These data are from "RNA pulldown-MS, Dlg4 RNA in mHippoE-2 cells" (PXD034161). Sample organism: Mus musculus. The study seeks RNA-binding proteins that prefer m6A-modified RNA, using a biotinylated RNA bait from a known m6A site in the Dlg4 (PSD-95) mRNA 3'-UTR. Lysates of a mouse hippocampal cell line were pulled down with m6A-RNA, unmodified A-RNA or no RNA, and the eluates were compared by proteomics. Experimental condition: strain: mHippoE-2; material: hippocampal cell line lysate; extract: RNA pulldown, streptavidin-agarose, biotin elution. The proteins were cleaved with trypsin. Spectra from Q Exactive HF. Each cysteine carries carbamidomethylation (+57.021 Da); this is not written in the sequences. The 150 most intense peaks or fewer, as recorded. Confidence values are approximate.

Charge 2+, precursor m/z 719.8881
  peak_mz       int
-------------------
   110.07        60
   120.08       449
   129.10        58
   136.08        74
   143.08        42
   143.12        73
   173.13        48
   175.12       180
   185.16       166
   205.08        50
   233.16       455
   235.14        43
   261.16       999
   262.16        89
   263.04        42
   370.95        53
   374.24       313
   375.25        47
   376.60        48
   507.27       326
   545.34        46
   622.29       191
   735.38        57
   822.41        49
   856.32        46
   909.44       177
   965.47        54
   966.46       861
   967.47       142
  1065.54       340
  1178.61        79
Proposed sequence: LFLVGSSLN(+0.98)GFGAR
Assignment confidence: almost certain
Monoisotopic mass: 1437.7616 Da
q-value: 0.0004
Organism: Mus musculus
Observed mass: 1437.762 Da
Residues the ladder does not order: L1-F2, G10-A13
Fragment matches: 175.12 is y1+, 507.27 is y5+, 622.29 is y6+, 735.38 is y7+, 822.41 is y8+, 909.44 is y9+, 966.46 is y10+, 1065.54 is y11+, 1178.61 is y12+, 261.16 is b2+, 374.24 is b3+, 233.16 is a2+, 120.08 is imm. F, 262.16 is b2+ 13C, 375.25 is b3+ 13C, 967.47 is y10+ 13C